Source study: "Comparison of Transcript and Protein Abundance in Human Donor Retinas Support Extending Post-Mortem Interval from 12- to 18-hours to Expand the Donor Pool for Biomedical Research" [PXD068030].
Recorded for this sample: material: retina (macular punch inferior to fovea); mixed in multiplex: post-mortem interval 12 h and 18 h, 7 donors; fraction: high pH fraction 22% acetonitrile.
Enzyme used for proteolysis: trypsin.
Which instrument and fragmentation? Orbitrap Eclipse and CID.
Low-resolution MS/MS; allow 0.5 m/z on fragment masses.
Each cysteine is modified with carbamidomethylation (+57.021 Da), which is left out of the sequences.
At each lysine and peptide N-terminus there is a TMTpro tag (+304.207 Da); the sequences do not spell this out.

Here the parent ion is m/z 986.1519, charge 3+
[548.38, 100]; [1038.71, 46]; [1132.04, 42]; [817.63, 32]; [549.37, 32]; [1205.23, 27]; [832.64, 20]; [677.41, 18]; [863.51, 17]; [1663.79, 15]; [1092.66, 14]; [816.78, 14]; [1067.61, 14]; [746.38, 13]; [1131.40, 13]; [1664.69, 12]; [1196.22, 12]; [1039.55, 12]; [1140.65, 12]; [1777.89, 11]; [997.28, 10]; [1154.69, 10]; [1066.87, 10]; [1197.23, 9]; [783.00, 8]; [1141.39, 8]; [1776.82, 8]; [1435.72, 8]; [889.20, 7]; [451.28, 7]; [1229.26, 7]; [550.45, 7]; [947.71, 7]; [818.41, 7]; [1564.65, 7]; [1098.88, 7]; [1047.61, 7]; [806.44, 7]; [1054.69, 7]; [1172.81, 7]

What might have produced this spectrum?
LFCDFGDEFEVLDTTGEEPK
Match confidence: firm

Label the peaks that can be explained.
y1 = 451.28, y2 = 548.38, y3 = 677.41, y4 = 806.44, y5 = 863.51, b9 = 1435.72, b10 = 1564.65, b10(2+) = 783.00, b11 = 1663.79, b11(2+) = 832.64, b12 = 1776.82, b12(2+) = 889.20, b14(2+) = 997.28, b17(2+) = 1140.65, b18(2+) = 1205.23, b15-18(2+) = 1038.71, b16-18(2+) = 1066.87, b18-18(2+) = 1196.22, b17-18(2+) or a7 = 1131.40, y2 iso1 = 549.37, b11 iso1 = 1664.69, b12 iso1 = 1777.89

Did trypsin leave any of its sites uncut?
Zero missed sites.